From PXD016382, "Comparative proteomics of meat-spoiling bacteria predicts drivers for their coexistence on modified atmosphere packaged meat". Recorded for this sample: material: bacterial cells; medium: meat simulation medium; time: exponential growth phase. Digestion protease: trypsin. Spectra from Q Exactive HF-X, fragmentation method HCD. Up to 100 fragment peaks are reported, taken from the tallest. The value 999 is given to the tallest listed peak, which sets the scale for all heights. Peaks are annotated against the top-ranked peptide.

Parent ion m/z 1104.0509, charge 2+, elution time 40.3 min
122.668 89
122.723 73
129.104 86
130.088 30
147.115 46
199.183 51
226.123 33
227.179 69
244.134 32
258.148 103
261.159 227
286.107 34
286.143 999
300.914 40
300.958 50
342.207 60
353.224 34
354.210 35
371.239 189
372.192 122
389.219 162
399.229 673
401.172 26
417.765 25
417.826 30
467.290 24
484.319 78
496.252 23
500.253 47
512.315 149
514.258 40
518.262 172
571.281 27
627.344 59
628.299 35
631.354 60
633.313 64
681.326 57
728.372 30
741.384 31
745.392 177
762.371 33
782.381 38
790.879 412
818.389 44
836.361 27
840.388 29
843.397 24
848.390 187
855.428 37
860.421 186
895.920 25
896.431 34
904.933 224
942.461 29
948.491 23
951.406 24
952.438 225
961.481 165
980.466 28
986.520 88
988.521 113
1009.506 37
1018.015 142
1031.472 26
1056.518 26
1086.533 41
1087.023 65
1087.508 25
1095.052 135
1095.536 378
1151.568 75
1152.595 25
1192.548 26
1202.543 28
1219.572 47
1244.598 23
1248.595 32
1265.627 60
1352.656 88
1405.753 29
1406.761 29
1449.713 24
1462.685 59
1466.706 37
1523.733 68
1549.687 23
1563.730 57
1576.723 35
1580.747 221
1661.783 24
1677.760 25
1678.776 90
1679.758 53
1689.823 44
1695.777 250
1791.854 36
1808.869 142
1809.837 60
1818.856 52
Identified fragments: 147.12 y1, 261.16 y2, 389.22 y3, 518.26 y4, 631.35 y5, 745.39 y6, 860.42 y7, 988.52 y8, 1151.57 y9, 1265.63 y10, 633.31 y10^2+, 1352.66 y11, 1466.71 y12, 1523.73 y13, 762.37 y13^2+, 1580.75 y14, 790.88 y14^2+, 1695.78 y15, 848.39 y15^2+, 1808.87 y16, 904.93 y16^2+, 961.48 y17^2+, 1018.02 y18^2+, 286.14 b3, 399.23 b4, 512.32 b5, 627.34 b6, 741.38 b8, 855.43 b9, 942.46 b10, 1056.52 b11, 1219.57 b12, 1462.69 b14, 1576.72 b15, 1689.82 b16, 1818.86 b17, 129.10 y1-18, 130.09 y1-17, 244.13 y2-17, 372.19 y3-17, 500.25 y4-18, 728.37 y6-17, 843.40 y7-17, 1248.60 y10-17, 1563.73 y14-17, 1677.76 y15-18, 1791.85 y16-17, 895.92 y16-18^2+, 896.43 y16-17^2+, 1009.51 y18-17^2+, 1202.54 b12-17, 258.15 a3, 484.32 a5, 1095.05 precursor-18^2+, 1095.54 precursor-17^2+, 199.18 II-28 internal, 227.18 II internal, 342.21 DII internal
Possible identities: {"GDIIIDGGNSNYKDNLEQNK": "99%"}
Calculated mass: 2206.0502 Da | Bond coverage: 18 of 19 | Protein's organism: Leuconostoc gelidum | Observed mass: 2206.087 Da | Order not fixed by the main ion series: G1-D2